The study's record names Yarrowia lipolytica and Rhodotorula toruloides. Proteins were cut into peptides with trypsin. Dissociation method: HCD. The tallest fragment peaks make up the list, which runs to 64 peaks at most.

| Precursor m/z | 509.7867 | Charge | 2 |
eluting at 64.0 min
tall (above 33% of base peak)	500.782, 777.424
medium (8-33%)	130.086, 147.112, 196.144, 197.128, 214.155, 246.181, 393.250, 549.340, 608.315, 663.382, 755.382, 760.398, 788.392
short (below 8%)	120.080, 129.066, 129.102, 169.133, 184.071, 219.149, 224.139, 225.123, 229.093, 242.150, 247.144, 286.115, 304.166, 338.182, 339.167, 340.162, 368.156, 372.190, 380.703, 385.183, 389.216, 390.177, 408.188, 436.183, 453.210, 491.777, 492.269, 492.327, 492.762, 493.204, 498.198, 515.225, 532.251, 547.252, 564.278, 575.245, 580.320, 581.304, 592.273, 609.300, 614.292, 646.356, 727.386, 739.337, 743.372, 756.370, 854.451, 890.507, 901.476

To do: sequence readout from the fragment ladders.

In neutral form, the 2+ precursor at m/z 509.7867 has a mass of 1017.559 Da.

y ions, from the C-terminus, starting at water plus a proton (19.018):
y1 147.112: +128.094 = K
y2 246.181: +99.069 = V
y3 393.250: +147.069 = F
y? 549.340: +156.090 = a gap that may be R, or G + V (this step gives no order)
y? 663.382: +114.042 = N
y? 777.424: +114.042 = N
y? 890.507: +113.083 = L/I
Delta (MH+ - last y): 128.06 = Q

Together the steps give QLNN<gap 156.090>FVK, with each open stretch written as its mass. L is written for L/I.

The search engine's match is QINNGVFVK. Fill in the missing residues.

Gap 156.090 -> GV (156.090)
The peptide's calculated mass is 1017.561 Da.

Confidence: 0.99
Fragment matches:
120.08	imm(F)
129.10	y1-H2O
130.09	y1-NH3
147.11	y1
214.16	a2
219.15	internal VF-CO
224.14	b2-H2O
225.12	b2-NH3
229.09	internal NN
242.15	b2
246.18	y2
247.14	internal VF
286.12	internal NNG
304.17	internal GVF
338.18	b3-H2O
339.17	b3-NH3
380.70	y7-NH3^2
385.18	internal NNGV
389.22	y7^2
393.25	y3
453.21	b4-NH3
500.78	precursor-H2O^2
549.34	y5
608.32	b6-H2O
609.30	b6-NH3
646.36	y6-NH3
663.38	y6
755.38	b7-H2O
756.37	b7-NH3
760.40	y7-NH3
777.42	y7
854.45	b8-H2O
890.51	y8